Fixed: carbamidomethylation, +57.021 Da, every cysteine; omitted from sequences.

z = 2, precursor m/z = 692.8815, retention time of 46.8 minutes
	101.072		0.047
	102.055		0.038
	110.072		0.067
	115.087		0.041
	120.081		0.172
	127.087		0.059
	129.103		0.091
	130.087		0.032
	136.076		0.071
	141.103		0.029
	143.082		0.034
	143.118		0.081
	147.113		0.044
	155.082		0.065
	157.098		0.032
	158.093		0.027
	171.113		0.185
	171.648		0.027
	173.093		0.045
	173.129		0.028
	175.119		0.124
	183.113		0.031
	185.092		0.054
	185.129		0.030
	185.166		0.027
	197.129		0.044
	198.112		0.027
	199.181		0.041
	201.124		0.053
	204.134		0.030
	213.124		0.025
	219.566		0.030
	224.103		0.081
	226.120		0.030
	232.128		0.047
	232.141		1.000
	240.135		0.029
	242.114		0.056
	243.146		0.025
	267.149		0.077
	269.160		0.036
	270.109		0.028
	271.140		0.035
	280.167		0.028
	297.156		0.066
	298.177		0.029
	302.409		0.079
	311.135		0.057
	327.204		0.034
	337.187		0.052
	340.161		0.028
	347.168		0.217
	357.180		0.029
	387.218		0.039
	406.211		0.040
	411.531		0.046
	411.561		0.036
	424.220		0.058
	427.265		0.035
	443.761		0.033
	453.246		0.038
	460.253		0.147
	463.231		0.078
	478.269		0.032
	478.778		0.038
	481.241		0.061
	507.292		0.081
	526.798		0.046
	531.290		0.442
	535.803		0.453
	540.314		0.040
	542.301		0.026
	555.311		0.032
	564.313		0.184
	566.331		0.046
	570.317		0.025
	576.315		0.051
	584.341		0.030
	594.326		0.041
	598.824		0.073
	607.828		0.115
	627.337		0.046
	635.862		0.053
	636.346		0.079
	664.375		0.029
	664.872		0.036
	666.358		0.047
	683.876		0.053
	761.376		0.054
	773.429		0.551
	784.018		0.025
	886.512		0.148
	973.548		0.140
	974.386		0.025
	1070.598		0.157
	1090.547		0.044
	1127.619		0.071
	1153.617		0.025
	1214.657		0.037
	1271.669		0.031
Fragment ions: y1 +R = 175.119, y2 +G = 232.141, y3 +D = 347.168, y4 +L = 460.253, y5 +A = 531.290, y6 +K[GG] = 773.429, y6++ = 387.218, y7 +I = 886.512, y7++ = 443.761, y8 +S = 973.548, y9 +P = 1070.598, y9++ = 535.803, y10 +G = 1127.619, y10++ = 564.313, y11 +S = 1214.657, y11++ = 607.828, y12 +G = 1271.669, y12++ = 636.346, b2 +LG = 171.113, b11 = 1153.617, y1-NH3 = 158.093, y8-H2O++ = 478.269, y9-H2O++ = 526.798, y10-H2O++ = 555.311, y11-H2O++ = 598.824, y12-H2O++ = 627.337, b3-H2O = 240.135, b4-H2O = 297.156, b6-H2O = 481.241, b7-H2O = 594.326, a2 = 143.118, prec-H2O++ = 683.876, internal GP-CO = 127.087, internal GP = 155.082, internal PS-CO = 157.098, internal SI-CO = 173.129, internal SI-H2O = 183.113, internal PS = 185.092, internal AL = 185.129, internal SI = 201.124, internal SGP-H2O = 224.103, internal SGP = 242.114, internal PSI-H2O = 280.167, internal PSI = 298.177, internal ALDG = 357.180, internal IK[GG]A = 427.265, internal PSIK[GG] = 540.314
Top hit: LGSGPSIK[GG]ALDGR, probability 99%
Share of listed intensity explained: 69%
Bonds covered: 12 of 12
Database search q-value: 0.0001
Observed mass: 1383.748 Da

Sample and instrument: The biological source of the sample is Homo sapiens. Experimental condition: strain: U2OS; material: cells; treatment: MG132 (proteasome inhibitor); dose: 10 µM; time: 4 h; medium: DMEM with 10% fetal bovine serum; extract: diGly (K-ε-GG) antibody enrichment; fraction: pool P1. Digestion of the proteins employed trypsin. Precursors were fragmented using HCD; instrument: Q Exactive.